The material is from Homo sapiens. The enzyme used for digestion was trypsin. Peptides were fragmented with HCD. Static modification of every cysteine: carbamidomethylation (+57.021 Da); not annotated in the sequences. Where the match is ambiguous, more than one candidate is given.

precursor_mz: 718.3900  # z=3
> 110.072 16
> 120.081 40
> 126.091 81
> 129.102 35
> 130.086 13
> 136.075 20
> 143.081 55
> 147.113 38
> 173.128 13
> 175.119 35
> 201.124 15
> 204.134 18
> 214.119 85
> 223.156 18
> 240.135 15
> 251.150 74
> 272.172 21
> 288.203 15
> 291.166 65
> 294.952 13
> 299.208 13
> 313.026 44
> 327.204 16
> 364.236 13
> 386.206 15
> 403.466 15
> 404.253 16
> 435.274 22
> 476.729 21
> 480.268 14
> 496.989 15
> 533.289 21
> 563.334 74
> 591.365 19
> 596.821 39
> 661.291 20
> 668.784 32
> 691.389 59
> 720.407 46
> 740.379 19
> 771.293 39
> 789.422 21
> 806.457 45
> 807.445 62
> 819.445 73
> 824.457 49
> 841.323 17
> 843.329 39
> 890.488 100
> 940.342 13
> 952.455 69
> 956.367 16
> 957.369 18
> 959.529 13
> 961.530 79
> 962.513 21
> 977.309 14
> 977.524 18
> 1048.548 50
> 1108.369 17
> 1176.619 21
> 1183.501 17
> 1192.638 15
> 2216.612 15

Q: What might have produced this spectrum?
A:
* HILINESK[Acetyl]QSAAQQGAFLR (99%)

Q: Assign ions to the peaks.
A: 110.07: H immonium, 120.08: F immonium, 126.09: K(ac)-NH3 immonium, 143.08: AA internal, 175.12: y1, 223.16: a2, 251.15: b2, 288.20: y2, 364.24: b3, 386.21: SK[Acetyl]Q internal, 435.27: y3, 480.27: b8-H2O(2+), 563.33: y5, 591.37: b5, 596.82: b10(2+), 691.39: y6, 720.41: b6, 789.42: b7-H2O, 807.45: b7, 819.45: y7, 890.49: y8, 959.53: b8-H2O, 961.53: y9, 1048.55: y10, 1176.62: y11, 1192.64: b10

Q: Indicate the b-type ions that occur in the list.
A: b2, b3, b5, b6, b7 and b10.

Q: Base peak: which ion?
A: m/z 890.488 is identified as y8, representing the last 8 residues (AQQGAFLR), charge 1+.

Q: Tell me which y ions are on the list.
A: y1, y2, y3, y5, y6, y7, y8, y9, y10 and y11.

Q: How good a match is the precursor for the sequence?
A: The m/z should be 718.3869 in theory, so the error is +4.3 ppm.